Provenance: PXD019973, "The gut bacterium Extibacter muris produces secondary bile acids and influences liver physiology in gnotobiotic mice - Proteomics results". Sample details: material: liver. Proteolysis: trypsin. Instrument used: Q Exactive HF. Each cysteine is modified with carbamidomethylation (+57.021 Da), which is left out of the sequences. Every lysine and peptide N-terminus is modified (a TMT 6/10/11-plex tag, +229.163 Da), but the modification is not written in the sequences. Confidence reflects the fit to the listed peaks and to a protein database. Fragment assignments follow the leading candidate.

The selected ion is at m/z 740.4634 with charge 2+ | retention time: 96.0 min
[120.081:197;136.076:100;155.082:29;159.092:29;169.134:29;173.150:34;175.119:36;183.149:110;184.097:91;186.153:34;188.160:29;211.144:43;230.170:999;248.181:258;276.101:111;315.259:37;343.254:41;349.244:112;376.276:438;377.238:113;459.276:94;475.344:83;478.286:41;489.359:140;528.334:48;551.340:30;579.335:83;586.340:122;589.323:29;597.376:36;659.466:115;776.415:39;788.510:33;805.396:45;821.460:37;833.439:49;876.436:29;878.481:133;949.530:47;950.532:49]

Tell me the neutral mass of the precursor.
The expression (m/z − 1.00728) × 2 evaluates to 1478.912 Da.

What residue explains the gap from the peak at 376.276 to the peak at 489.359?
Difference 113.083, in line with leucine or isoleucine (L/I) (residue mass 113.084).

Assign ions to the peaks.
376.276 (y1); 489.359 (y2); 659.466 (y4); 788.510 (y5); 377.238 (b1); 478.286 (b2); 579.335 (b3); 821.460 (b5); 878.481 (b6); 349.244 (a1); 551.340 (a3); 120.081 (immonium F); 230.170 (whole tag)

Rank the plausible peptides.
FTTLEGLLK
Probability correct: 0.99
Next best: -